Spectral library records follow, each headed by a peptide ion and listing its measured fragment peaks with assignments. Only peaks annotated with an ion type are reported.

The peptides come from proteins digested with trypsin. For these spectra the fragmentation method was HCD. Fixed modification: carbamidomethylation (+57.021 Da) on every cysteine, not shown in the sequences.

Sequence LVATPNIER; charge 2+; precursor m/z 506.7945
m/z 143.119 abundance 349 ion int. VA-CO
m/z 145.098 abundance 472 ion int. AT-CO
m/z 171.113 abundance 422 ion int. VA
m/z 173.092 abundance 606 ion int. AT
m/z 175.119 abundance 1326 ion y1
m/z 185.165 abundance 8476 ion a2
m/z 212.102 abundance 318 ion int. PN
m/z 213.160 abundance 3571 ion b2
m/z 284.197 abundance 414 ion b3
m/z 304.161 abundance 192 ion y2
m/z 314.674 abundance 1025 ion y5^2+
m/z 356.195 abundance 277 ion y6-H2O^2+
m/z 365.201 abundance 312 ion y6^2+
m/z 385.249 abundance 236 ion b4
m/z 391.714 abundance 616 ion y7-H2O^2+
m/z 441.245 abundance 276 ion y8-H2O^2+
m/z 531.291 abundance 334 ion y4
m/z 611.316 abundance 393 ion y5-NH3
m/z 628.343 abundance 4238 ion y5
m/z 729.391 abundance 1669 ion y6
m/z 782.413 abundance 1181 ion y7-H2O
m/z 800.428 abundance 9999 ion y7
m/z 899.491 abundance 900 ion y8
Probability correct: 99%

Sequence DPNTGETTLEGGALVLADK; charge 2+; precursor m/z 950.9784
m/z 213.087 abundance 3466 ion b2
m/z 262.143 abundance 2956 ion y2
m/z 428.179 abundance 4983 ion b4
m/z 446.261 abundance 9651 ion y4
m/z 843.492 abundance 7206 ion y9
m/z 972.550 abundance 3910 ion y10
m/z 1085.631 abundance 3920 ion y11
m/z 1186.676 abundance 6648 ion y12
m/z 1287.723 abundance 5371 ion y13
m/z 1288.722 abundance 6624 ion y13 13C
m/z 1473.780 abundance 9999 ion y15
Probability correct: 99%

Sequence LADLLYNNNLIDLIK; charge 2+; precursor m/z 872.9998
m/z 157.134 abundance 1301 ion a2
m/z 185.129 abundance 1041 ion b2
m/z 199.180 abundance 819 ion int. LL-CO
m/z 201.124 abundance 1473 ion int. DL-CO
m/z 227.176 abundance 1273 ion int. LL
m/z 229.120 abundance 1316 ion int. DL
m/z 300.156 abundance 9999 ion b3
m/z 342.207 abundance 1207 ion int. DLL
m/z 385.244 abundance 2588 ion a4
m/z 413.240 abundance 3613 ion b4
m/z 488.309 abundance 2654 ion y4
m/z 526.333 abundance 1141 ion b5
m/z 601.398 abundance 835 ion y5
m/z 942.557 abundance 805 ion y8
m/z 1056.598 abundance 3164 ion y9
m/z 1202.646 abundance 1083 ion y10-NH3
m/z 1219.680 abundance 5527 ion y10
m/z 1332.758 abundance 1958 ion y11
Probability correct: 99%